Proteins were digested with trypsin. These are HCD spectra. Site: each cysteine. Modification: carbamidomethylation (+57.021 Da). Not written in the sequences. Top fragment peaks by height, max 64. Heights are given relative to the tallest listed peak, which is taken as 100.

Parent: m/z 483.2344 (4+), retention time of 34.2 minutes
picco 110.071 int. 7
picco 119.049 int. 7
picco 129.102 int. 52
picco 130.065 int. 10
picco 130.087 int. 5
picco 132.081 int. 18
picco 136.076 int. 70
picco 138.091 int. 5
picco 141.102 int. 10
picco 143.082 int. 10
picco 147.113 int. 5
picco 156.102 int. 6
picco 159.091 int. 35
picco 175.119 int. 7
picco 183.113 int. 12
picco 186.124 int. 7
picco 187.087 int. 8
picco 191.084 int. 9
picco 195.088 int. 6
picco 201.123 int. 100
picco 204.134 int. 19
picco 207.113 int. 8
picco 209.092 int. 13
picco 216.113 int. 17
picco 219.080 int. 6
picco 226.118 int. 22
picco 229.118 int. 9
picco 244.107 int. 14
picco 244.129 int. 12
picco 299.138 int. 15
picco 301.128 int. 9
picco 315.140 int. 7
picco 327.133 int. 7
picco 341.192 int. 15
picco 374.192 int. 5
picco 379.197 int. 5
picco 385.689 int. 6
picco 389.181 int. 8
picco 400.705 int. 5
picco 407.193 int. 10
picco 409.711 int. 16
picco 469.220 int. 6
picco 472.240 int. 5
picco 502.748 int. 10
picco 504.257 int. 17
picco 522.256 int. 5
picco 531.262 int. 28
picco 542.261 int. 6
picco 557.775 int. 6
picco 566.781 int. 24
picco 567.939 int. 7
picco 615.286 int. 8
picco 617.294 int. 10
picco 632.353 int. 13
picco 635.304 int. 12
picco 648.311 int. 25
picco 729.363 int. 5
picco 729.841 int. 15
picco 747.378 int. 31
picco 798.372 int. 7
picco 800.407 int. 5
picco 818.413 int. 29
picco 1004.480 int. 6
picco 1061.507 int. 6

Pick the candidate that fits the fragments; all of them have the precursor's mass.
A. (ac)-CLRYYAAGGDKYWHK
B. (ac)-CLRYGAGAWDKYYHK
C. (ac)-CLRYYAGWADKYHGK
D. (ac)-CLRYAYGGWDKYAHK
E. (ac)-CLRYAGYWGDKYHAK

C
Counting the matched b and y ions gives 9 for A, 5 for B, 19 for C, 9 for D and 9 for E.

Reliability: 0.90
Ion assignments:
147.113	y(1)+
204.134	y(2)+
341.192	y(3)+
504.257	y(4)+
632.353	y(5)+
747.378	y(6)+
374.192	y(6)++
818.413	y(7)+
409.711	y(7)++
1004.480	y(8)+
502.748	y(8)++
1061.507	y(9)+
531.262	y(9)++
566.781	y(10)++
648.311	y(11)++
729.841	y(12)++
472.240	b(3)+
635.304	b(4)+
798.372	b(5)+
129.102	y(1)-H2O+
130.087	y(1)-NH3+
186.124	y(2)-H2O+
729.363	y(6)-H2O+
800.407	y(7)-H2O+
400.705	y(7)-H2O++
522.256	y(9)-H2O++
557.775	y(10)-H2O++
617.294	b(4)-H2O+
195.088	int HG
216.113	int GW-CO
244.107	int GW
244.129	int DK
299.138	int YY-CO
301.128	int YH
327.133	int YY
407.193	int DKY
110.071	immonium H
136.076	immonium Y
159.091	immonium W